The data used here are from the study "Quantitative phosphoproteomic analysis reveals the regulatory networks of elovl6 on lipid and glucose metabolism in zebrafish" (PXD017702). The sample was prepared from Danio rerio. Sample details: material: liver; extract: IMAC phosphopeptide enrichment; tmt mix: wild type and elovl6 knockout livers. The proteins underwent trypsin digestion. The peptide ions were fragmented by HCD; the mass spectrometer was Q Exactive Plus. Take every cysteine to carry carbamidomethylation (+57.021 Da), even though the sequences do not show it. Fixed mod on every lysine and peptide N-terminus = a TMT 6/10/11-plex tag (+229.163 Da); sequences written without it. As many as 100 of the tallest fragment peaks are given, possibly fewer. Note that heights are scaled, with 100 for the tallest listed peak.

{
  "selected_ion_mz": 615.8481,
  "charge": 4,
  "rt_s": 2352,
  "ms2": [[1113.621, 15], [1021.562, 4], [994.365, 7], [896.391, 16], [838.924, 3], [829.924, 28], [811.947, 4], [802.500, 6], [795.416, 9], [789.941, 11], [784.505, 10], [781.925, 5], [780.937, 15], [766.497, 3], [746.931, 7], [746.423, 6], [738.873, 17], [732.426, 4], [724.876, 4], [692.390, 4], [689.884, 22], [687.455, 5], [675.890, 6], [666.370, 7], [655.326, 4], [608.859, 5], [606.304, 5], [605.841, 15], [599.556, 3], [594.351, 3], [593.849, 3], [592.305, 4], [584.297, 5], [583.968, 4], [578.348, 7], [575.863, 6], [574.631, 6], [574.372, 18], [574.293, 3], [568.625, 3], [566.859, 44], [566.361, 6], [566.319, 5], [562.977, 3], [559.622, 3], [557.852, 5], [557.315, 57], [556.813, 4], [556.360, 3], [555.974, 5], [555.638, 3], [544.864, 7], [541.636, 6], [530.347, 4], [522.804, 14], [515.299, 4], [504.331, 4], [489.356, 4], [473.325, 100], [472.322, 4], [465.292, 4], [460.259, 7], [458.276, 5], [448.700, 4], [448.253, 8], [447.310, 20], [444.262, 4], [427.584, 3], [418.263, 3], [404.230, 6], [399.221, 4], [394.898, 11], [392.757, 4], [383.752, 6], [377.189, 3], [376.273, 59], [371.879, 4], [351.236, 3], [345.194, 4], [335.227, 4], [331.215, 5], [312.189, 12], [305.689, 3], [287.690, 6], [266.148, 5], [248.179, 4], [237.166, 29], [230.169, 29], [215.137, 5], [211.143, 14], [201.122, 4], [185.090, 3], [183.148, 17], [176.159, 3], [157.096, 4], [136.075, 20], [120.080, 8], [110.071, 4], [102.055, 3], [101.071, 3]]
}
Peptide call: DVAGKDS[+79.9663]PPAISPLTPK
Certainty: 0.99
PTMs: phosphorylation on S7; Precursor mass error: -0.5 ppm; Matched intensity: 60%; Source protein: Adenosylhomocysteinase-like 2b (ahcyl2b, Q6PC06); Residues: 17-33
Assignments:
473.325  y2
376.273  y1
557.315  b7-H3PO4^2+
230.169  whole tag
237.166  y2^2+
829.924  b12-H2O^2+
689.884  b10-H3PO4^2+
574.372  y3
183.148  PL-CO internal
738.873  b10^2+
605.841  b8-H3PO4^2+
1113.621  b7-H3PO4
522.804  b6^2+
211.143  PL internal
312.189  PLT internal
789.941  b12-H3PO4^2+
784.505  y5
795.416  b11^2+
746.931  b11-H3PO4^2+ iso1
287.690  y3^2+
746.423  b11-H3PO4^2+
383.752  y5-H2O^2+
266.148  PPA internal
687.455  y4
606.304  b7^2+
215.137  LT internal
335.227  y4-H2O^2+
392.757  y5^2+
399.221  SPLT internal
515.299  b3
465.292  b5^2+
444.262  b2
157.096  SP-CO internal
345.194  b1
201.122  IS internal
556.360  y3-H2O
766.497  y5-H2O
838.924  b12^2+
185.090  SP internal